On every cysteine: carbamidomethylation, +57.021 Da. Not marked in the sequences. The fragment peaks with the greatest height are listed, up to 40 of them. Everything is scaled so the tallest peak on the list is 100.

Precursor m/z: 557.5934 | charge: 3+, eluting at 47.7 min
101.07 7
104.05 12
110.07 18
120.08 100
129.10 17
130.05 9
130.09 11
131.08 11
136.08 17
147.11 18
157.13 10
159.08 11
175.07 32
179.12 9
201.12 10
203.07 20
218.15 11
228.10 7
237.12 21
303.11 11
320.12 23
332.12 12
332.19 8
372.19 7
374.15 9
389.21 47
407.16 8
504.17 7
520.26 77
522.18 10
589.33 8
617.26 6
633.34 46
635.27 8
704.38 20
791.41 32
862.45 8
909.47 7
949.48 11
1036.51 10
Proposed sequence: DSFGDLSSASAIMGNAK, very high, 99%
Molecular formula: C69H111N19O27S
Precursor error: -2.0 ppm
Explained intensity: 84%
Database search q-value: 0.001
Neutral mass: 1669.758 Da
Peptide ends: one end was not made by the enzyme
Order not shown by the fragments: D1-S2, F3-G4
Labelled peaks: 104.05 = imm M | 120.08 = imm F | 129.10 = y1-H2O | 130.09 = y1-NH3 | 131.08 = int. SA-CO | 147.11 = y1 | 159.08 = int. SA | 175.07 = a2 | 201.12 = y2-NH3 | 203.07 = b2 | 218.15 = y2 | 303.11 = int. MGN | 320.12 = int. FGD | 332.12 = b3-H2O | 332.19 = y3 | 372.19 = y4-NH3 | 374.15 = int. MGNA | 389.21 = y4 | 407.16 = b4 | 504.17 = b5-H2O | 520.26 = y5 | 522.18 = b5 | 617.26 = b6-H2O | 633.34 = y6 | 635.27 = b6 | 704.38 = y7 | 791.41 = y8 | 862.45 = y9 | 949.48 = y10 | 1036.51 = y11

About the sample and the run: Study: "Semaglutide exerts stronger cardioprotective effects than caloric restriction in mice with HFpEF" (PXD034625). The sample was obtained from Mus musculus. Enzyme: trypsin. Fragmentation used: HCD.